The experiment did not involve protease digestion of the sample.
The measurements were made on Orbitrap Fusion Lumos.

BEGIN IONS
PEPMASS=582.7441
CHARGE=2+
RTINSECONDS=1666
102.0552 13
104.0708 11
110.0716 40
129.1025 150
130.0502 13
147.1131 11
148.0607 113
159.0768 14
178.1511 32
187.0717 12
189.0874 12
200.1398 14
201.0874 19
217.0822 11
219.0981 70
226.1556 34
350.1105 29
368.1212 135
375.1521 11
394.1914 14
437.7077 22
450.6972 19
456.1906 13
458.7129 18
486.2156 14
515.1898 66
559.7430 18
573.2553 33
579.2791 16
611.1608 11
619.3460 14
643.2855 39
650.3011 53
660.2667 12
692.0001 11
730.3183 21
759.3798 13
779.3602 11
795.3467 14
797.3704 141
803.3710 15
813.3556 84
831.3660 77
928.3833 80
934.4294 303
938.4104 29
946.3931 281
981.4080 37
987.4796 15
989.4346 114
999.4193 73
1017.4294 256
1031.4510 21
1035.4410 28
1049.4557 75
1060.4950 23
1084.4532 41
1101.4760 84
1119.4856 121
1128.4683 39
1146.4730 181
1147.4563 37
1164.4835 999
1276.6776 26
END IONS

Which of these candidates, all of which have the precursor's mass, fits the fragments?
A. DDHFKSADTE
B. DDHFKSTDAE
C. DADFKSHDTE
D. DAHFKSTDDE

B, sequence DDHFKSTDAE. A count of matched b and y ions gives 10 for A, 13 for B, 4 for C and 5 for D.

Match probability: 99%
Identified fragments: 102.0552: Imm-E | 110.0716: Imm-H | 130.0502: y1-H2O | 148.0607: y1 | 159.0768: internal-DA-CO | 187.0717: internal-DA | 189.0874: internal-ST | 201.0874: y2-H2O | 217.0822: internal-TD | 219.0981: y2 | 350.1105: b3-H2O | 368.1212: b3 | 375.1521: internal-STDA | 458.7129: y8-H2O²⁺ | 515.1898: b4 | 643.2855: b5 | 650.3011: y6 | 730.3183: b6 | 779.3602: y7-H2O | 797.3704: y7 | 803.3710: a7 | 813.3556: b7-H2O | 831.3660: b7 | 928.3833: b8-H2O | 934.4294: y8 | 946.3931: b8 | 989.4346: a9 | 999.4193: b9-H2O | 1017.4294: b9 | 1031.4510: y9-H2O | 1049.4557: y9 | 1164.4835: p